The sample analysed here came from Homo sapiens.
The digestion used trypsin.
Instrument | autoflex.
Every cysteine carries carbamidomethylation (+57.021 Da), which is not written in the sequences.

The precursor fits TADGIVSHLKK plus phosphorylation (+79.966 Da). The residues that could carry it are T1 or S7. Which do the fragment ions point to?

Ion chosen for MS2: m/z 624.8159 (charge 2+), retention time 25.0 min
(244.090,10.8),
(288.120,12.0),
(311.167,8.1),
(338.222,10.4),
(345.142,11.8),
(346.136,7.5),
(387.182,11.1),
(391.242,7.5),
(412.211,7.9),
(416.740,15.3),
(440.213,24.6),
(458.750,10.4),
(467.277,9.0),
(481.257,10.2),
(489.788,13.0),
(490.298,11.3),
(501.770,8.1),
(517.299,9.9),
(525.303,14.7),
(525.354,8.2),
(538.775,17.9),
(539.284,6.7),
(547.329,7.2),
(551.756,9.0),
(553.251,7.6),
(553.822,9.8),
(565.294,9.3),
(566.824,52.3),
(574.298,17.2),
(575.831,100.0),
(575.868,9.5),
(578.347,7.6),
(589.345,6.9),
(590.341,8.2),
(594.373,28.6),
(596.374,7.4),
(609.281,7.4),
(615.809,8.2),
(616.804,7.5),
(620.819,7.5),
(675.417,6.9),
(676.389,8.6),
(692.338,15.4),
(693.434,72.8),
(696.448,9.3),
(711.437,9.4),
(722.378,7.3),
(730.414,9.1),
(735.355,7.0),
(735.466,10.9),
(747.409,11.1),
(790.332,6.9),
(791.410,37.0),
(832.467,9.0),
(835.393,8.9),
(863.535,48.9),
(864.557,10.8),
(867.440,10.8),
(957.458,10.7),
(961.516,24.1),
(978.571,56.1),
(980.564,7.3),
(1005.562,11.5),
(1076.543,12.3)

Judged by y(9)++ at 538.775, y(6) at 791.410 and y(8) at 961.516, the fit is to S7 and not to T1. Site assignment: S7 (TADGIVS(+79.97)HLKK).

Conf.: 0.99
Ion assignments: {"y(4)": 525.354, "y(5)": 692.338, "y(6)": 791.410, "y(8)": 961.516, "y(8)++": 481.257, "y(9)": 1076.543, "y(9)++": 538.775, "y(10)++": 574.298, "b(3)": 288.120, "b(4)": 345.142, "b(10)++": 551.756, "y(5)-H3PO4": 594.373, "y(6)-H3PO4": 693.434, "y(8)-H3PO4": 863.535, "y(9)-H3PO4": 978.571, "y(9)-H3PO4++": 489.788, "y(10)-H3PO4++": 525.303, "y(10)-H2O++": 565.294, "b(5)-H2O": 440.213, "b(6)-H2O": 539.284, "precursor-H3PO4++": 575.831, "precursor-H2O++": 615.809, "internal ADG": 244.090}